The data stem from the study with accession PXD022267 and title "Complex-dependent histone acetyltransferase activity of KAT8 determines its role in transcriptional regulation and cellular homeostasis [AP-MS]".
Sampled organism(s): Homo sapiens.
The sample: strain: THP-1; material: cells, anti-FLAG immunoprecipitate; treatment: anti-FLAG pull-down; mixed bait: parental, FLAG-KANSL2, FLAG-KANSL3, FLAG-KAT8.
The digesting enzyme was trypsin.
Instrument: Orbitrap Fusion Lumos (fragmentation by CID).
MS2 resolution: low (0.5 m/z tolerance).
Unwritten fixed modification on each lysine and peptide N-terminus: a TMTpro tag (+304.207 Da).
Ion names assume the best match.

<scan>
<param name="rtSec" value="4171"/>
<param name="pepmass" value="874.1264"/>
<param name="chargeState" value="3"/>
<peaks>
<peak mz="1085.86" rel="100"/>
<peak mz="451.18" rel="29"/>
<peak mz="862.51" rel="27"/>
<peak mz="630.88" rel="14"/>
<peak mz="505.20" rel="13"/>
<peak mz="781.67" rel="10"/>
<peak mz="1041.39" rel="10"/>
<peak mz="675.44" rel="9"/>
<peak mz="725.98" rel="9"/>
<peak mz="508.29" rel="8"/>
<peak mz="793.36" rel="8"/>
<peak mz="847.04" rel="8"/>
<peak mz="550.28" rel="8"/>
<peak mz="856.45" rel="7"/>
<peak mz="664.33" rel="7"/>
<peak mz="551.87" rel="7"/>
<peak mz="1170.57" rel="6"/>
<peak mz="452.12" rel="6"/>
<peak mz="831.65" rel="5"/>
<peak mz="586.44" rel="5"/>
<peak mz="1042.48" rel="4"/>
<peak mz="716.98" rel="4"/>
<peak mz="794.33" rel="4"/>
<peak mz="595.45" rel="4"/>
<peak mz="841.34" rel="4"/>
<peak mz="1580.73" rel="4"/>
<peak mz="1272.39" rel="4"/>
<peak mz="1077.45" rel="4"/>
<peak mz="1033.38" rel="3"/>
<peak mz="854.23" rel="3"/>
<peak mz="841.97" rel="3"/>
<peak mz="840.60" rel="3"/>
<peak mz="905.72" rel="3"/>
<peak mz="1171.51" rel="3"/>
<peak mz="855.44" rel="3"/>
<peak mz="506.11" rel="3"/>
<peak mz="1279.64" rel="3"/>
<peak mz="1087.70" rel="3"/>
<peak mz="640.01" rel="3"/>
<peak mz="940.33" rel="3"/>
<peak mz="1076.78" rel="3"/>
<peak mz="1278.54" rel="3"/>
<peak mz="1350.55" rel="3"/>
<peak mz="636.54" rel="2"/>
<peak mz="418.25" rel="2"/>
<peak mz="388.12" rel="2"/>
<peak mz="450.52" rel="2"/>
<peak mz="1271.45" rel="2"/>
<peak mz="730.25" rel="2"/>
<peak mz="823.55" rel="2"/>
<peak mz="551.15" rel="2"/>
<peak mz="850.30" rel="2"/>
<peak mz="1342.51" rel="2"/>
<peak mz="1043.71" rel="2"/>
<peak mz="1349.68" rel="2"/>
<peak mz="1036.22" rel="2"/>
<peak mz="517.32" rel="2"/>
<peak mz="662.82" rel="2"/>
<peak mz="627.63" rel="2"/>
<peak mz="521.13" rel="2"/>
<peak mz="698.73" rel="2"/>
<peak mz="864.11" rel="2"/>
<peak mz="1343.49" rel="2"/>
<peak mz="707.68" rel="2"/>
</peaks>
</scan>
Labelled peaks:
451.18	y1
550.28	y2
664.33	y3
793.36	y4
940.33	y5
1041.39	y6
1170.57	y7
1271.45	y8
1342.51	y9
505.20	b2
730.25	b5
1033.38	b8
1278.54	b11
1349.68	b12
675.44	b12 2+
725.98	b13 2+
1085.86	b19 2+
508.29	b8-H2O 2+
630.88	b11-H2O 2+
781.67	b14-H2O 2+ or b14-NH3 2+
452.12	y1 iso1
506.11	b2 iso1
551.15	y2 iso1
1042.48	y6 iso1
1171.51	y7 iso1
1343.49	y9 iso1
Best hit: TVPGATTTSSAATETM[+15.9949]ENVK
Chance of being right: 99%
Chemical formula: C97[13C]14H188N24[15N]4O41S
Calculated monoisotopic mass: 2619.3559 Da
Error: +0.6 ppm
Explained intensity: 65%
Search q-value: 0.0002
Protein's organism: Homo sapiens
Order taken from the database: T1-V2, P3-A5, S9-A11